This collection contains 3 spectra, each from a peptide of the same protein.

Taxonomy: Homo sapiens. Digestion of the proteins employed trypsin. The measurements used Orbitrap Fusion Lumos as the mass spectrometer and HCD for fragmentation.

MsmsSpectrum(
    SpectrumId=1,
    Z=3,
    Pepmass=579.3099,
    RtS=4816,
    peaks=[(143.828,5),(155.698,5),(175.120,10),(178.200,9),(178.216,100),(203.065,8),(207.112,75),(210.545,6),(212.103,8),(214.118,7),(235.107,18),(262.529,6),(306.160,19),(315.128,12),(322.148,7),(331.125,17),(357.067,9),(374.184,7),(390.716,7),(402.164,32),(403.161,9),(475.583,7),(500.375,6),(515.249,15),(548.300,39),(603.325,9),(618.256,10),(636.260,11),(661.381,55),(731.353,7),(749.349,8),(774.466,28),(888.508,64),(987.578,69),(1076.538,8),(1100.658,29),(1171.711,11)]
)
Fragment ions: {"175.120": "y1 +R", "306.160": "y2 +M", "548.300": "y3 +K[GG]", "661.381": "y4 +L", "774.466": "y5 +L", "888.508": "y6 +N", "987.578": "y7 +V", "1100.658": "y8 +I", "1171.711": "y9 +A", "235.107": "b2 +AY", "636.260": "b6", "749.349": "b7 +I", "618.256": "b6-18", "207.112": "a2", "203.065": "internal-SD", "214.118": "internal-VN", "315.128": "internal-DQA", "331.125": "internal-SDQ", "374.184": "internal-K[GG]M", "402.164": "internal-SDQA"}
Possible peptides:
1. AYSDQAIVNLLK[GG]MR - 99%

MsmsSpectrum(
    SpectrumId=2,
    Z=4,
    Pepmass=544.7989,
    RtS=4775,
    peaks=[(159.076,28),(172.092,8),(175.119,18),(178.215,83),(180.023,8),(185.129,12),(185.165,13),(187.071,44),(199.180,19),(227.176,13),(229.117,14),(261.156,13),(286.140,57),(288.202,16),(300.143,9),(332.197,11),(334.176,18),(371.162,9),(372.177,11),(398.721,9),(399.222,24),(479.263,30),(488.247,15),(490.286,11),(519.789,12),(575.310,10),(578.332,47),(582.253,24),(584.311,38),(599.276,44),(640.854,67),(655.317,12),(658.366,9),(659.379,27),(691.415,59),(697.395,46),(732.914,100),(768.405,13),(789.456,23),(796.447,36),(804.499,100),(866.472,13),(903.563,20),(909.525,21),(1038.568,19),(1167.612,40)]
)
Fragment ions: {"175.119": "y1 +R", "288.202": "y2 +I", "659.379": "y4 +K[GG]E", "796.447": "y5 +H", "398.721": "y5(2+)", "909.525": "y6 +L", "1038.568": "y7 +E", "519.789": "y7(2+)", "1167.612": "y8 +E", "584.311": "y8(2+)", "640.854": "y9(2+) +I", "697.395": "y10(2+) +L", "732.914": "y11(2+) +A", "789.456": "y12(2+) +L", "229.117": "b2 +LD", "599.276": "b6", "575.310": "y8-18(2+)", "582.253": "b6-17", "185.129": "internal-LA", "199.180": "internal-LI-28", "227.176": "internal-LI", "372.177": "internal-IEE"}
Possible peptides:
1. LDAGNQLALIEELHK[GG]EIR - 99%
Probable second peptide in the scan: DAVLLVFANK, 2+, precursor 545.32. Ions: b2 187.071, y2 261.156, b3 286.140, b4 399.222, y4 479.263, y5 578.332, y6 691.415, y7 804.499, y8 903.563

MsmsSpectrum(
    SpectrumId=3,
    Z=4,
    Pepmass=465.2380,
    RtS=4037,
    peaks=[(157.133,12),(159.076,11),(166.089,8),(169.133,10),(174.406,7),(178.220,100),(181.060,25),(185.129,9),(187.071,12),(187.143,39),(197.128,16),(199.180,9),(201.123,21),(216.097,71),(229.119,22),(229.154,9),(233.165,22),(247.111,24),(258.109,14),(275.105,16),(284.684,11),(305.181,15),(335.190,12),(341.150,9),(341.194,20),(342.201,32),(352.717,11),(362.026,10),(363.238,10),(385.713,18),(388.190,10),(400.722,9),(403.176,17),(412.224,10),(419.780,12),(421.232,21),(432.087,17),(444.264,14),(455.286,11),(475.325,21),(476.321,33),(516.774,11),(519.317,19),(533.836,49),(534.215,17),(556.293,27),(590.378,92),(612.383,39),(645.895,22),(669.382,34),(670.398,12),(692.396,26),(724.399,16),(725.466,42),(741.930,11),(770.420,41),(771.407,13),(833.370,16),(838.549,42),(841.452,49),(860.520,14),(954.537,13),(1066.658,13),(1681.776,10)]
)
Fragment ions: {"341.194": "y3 +HGK", "556.293": "y5 +NT", "335.190": "y6(2+) +L", "770.420": "y7 +T", "385.713": "y7(2+)", "841.452": "y8 +A", "421.232": "y8(2+)", "954.537": "y9 +L", "403.176": "b2 +K[GG]C[Carbamidomethyl]", "534.215": "b3 +M", "833.370": "b6 +LDA", "412.224": "y8-18(2+)"}
Possible peptides:
1. K[GG]C[Carbamidomethyl]MLDAALATLNTHGK - 99%
Probable second peptide in the scan: SQLDIIIHSLKK, 3+, precursor 465.62. Ions: b2 216.097, y4 475.325, y5 612.383, y6 725.466, y7 838.549

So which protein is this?
Stalled ribosome sensor GCN1 (GCN1, Q92616).